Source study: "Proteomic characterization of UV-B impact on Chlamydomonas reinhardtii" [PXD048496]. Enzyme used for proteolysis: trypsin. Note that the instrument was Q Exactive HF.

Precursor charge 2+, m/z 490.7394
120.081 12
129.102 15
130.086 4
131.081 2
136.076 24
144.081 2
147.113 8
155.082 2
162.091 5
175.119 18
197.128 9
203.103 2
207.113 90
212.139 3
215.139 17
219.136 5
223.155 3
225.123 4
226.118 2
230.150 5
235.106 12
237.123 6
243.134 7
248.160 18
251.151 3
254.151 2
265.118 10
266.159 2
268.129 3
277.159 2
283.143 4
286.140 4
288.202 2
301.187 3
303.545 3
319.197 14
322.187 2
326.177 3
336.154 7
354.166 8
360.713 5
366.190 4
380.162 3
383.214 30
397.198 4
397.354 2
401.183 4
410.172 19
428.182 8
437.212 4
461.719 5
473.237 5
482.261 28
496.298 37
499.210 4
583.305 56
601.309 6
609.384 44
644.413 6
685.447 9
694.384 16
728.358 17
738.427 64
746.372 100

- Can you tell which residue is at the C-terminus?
  Lysine, K.

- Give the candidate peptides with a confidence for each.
  SFYTYATK (prob. 0.99)

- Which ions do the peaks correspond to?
  120.08 = immonium F, 129.10 = y1-H2O, 130.09 = y1-NH3, 136.08 = immonium Y, 147.11 = y1, 207.11 = a2, 230.15 = y2-H2O, 235.11 = b2, 237.12 = internal YT-CO, 248.16 = y2, 265.12 = internal YT, 301.19 = y3-H2O, 319.20 = y3, 336.15 = internal TYA, 380.16 = b3-H2O, 410.17 = internal YTY-H2O, 428.18 = internal YTY, 482.26 = y4, 499.21 = b4, 583.31 = y5, 728.36 = y6-H2O, 746.37 = y6
Likely also present: ELELIHAR [z=2] - 175.12 = y1, 243.13 = b2, 383.21 = y3, 496.30 = y4, 609.38 = y5, 738.43 = y6